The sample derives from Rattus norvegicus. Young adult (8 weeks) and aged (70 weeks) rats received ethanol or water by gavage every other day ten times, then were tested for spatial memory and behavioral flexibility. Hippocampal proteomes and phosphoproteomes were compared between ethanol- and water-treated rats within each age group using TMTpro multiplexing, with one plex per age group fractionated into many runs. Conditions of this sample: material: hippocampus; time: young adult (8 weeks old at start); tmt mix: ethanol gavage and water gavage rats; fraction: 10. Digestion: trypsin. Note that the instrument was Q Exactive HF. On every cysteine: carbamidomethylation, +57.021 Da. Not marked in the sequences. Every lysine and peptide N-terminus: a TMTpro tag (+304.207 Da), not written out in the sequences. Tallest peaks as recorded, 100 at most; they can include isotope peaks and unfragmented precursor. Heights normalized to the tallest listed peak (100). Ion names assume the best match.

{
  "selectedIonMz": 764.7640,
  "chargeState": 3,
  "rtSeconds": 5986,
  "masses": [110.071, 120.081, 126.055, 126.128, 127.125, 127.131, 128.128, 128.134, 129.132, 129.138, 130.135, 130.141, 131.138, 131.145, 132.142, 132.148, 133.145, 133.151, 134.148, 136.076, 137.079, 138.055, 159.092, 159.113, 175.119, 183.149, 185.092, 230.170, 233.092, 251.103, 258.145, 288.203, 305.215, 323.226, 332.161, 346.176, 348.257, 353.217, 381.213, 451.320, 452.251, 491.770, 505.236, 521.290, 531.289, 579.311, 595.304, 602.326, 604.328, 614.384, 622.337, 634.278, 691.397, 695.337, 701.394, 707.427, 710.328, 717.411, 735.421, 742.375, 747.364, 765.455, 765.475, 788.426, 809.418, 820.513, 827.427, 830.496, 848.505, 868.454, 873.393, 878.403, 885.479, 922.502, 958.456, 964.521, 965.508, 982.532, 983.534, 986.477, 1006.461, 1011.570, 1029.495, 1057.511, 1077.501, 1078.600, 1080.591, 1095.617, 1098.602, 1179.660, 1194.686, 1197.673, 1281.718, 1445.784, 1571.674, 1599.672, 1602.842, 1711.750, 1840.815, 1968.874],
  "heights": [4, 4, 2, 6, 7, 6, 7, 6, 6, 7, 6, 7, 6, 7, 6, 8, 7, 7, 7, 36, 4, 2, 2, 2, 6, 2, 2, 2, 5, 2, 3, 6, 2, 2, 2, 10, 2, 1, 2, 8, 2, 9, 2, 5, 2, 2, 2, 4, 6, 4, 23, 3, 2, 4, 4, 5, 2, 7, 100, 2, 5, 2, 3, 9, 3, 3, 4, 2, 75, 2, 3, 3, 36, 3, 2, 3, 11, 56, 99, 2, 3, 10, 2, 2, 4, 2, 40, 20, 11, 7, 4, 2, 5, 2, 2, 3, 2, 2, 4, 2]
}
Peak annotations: y(1) +R at 175.119, y(2) +L at 288.203, y(4) +NE at 531.289, y(5) +A at 602.326, y(6) +V at 701.394, y(7) +S at 788.426, y(8) +P at 885.479, y(9) +P at 982.532, y(9)(2+) at 491.770, y(10) +L at 1095.617, y(11) +V at 1194.686, y(12) +S at 1281.718, b(2) +TD at 521.290, b(3) +T at 622.337, b(4) +L at 735.421, b(5) +L at 848.505, b(6) +Y at 1011.570, b(7) +S at 1098.602, b(8) +V at 1197.673, y(8)-NH3 at 868.454, y(9)-H2O at 964.521, y(9)-NH3 at 965.508, y(10)-NH3 at 1078.600, b(3)-H2O at 604.328, b(4)-H2O at 717.411, b(5)-H2O at 830.496, b(7)-H2O at 1080.591, b(8)-H2O at 1179.660, a(4) at 707.427, a(5) at 820.513, int PS at 185.092, int YS-H2O at 233.092, int YS at 251.103, int SVA at 258.145, int PPSV at 381.213, int PPSVA at 452.251, Y immonium at 136.076, cleaved tag at 305.215, tag reporter at 126.128, tag reporter at 127.125, tag reporter at 127.131, tag reporter at 128.128, tag reporter at 128.134, tag reporter at 129.132, tag reporter at 129.138, tag reporter at 130.135, tag reporter at 130.141, tag reporter at 131.138, tag reporter at 131.145, tag reporter at 132.142, tag reporter at 132.148, tag reporter at 133.145, tag reporter at 133.151, tag reporter at 134.148, Y immonium 13C at 137.079
Call: TDTLLYSVLPPSVANELR, 0.99
Modified residues: only the fixed ones
Formula: C97[13C]7H171N23[15N]2O32
Theoretical neutral mass: 2291.2698 Da
Intensity explained: 74%
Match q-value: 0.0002
Protein: Guanylate cyclase soluble subunit beta-1 (Gucy1b1, P20595)
Location: 390-407
Order not shown by the fragments: T1-D2, N15-E16